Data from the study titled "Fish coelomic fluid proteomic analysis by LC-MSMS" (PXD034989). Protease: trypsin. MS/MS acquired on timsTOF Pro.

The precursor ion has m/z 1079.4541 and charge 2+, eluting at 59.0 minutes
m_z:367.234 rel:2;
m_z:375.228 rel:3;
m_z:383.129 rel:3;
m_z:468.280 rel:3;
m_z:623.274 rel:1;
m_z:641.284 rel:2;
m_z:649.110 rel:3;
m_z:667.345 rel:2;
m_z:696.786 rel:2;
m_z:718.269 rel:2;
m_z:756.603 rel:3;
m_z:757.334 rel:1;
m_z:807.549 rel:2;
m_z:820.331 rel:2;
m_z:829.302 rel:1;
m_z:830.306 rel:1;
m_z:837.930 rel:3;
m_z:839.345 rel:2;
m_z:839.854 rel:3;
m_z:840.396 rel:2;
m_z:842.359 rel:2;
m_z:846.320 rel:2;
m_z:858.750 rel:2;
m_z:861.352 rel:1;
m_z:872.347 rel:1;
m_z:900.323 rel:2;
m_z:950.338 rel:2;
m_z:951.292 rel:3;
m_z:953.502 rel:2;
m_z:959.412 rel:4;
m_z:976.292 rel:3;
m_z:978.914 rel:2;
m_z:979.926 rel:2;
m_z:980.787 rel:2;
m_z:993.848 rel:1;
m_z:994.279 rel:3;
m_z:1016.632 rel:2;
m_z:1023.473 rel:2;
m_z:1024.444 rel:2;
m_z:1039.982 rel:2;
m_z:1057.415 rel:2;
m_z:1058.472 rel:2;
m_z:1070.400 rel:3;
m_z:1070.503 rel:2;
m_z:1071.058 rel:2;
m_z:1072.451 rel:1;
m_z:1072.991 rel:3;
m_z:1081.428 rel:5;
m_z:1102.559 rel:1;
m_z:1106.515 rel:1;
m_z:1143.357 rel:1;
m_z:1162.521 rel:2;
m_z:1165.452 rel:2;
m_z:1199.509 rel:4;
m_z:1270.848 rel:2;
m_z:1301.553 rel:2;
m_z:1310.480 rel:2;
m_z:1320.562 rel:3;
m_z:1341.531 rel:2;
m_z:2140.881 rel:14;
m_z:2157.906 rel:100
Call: MAVDDADQLVTC(+57.02)SM(+15.99)DDTVR (fairly confident)
Theoretical neutral mass: 2156.9024 Da | Precursor error: -4.1 ppm | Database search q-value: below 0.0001 | Neutral mass: 2156.894 Da | Order not shown by the fragments: M1-D7, T11-C12, S13-D16, T17-R19
Fragment matches: 375.23 = y3, 839.35 = y7, 1199.51 = y10, 718.27 = b7, 846.32 = b8, 959.41 = b9, 1058.47 = b10, 829.30 = b8-NH3, 1301.55 = b12-H2O, 2157.91 = precursor, 830.31 = b8-NH3 isotope